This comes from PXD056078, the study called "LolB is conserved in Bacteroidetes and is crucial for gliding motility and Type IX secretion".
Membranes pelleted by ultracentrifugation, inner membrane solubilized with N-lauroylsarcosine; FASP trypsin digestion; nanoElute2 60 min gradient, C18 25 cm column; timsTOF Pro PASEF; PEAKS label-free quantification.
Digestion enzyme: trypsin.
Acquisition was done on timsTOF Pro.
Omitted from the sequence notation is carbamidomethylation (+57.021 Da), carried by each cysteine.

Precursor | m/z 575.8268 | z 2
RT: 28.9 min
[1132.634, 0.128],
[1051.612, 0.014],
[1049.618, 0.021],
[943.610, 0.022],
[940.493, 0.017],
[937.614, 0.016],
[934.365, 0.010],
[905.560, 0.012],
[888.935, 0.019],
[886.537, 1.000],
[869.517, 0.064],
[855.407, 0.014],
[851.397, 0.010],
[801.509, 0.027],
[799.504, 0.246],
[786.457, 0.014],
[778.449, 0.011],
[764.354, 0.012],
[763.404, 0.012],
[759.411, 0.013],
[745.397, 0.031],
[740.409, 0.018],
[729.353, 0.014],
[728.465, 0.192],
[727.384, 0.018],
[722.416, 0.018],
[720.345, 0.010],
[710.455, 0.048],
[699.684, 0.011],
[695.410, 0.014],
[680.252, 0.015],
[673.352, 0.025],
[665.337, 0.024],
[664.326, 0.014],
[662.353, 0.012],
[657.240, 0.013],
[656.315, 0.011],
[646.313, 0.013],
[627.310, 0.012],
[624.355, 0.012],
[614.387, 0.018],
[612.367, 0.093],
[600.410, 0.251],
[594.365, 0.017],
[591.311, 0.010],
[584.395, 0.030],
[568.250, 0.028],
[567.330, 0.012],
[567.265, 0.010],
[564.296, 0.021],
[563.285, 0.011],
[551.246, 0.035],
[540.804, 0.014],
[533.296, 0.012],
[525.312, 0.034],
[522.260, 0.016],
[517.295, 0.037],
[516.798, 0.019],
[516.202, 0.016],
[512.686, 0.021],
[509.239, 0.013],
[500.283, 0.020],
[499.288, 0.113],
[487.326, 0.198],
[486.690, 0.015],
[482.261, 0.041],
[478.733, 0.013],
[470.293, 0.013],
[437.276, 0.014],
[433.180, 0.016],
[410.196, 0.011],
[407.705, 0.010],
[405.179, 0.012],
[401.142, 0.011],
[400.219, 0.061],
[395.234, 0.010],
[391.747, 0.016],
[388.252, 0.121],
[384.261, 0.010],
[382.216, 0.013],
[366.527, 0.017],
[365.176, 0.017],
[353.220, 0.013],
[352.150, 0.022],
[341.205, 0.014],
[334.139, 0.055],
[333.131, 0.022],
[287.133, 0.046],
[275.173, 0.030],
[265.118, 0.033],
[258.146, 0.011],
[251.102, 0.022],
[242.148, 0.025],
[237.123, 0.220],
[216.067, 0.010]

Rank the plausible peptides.
1) TYSAQLVLQK 99%

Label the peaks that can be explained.
275.17 = y2, 388.25 = y3, 487.33 = y4, 600.41 = y5, 728.47 = y6, 799.50 = y7, 886.54 = y8, 1049.62 = y9, 525.31 = y9++, 265.12 = b2, 352.15 = b3, 551.25 = b5, 664.33 = b6, 763.40 = b7, 258.15 = y2-NH3, 470.29 = y4-NH3, 391.75 = y7-NH3++, 869.52 = y8-NH3, 516.80 = y9-NH3++, 334.14 = b3-H2O, 405.18 = b4-H2O, 646.31 = b6-H2O, 745.40 = b7-H2O, 237.12 = a2, 242.15 = int(QL), 251.10 = int(YS), 287.13 = int(SAQ), 400.22 = int(SAQL)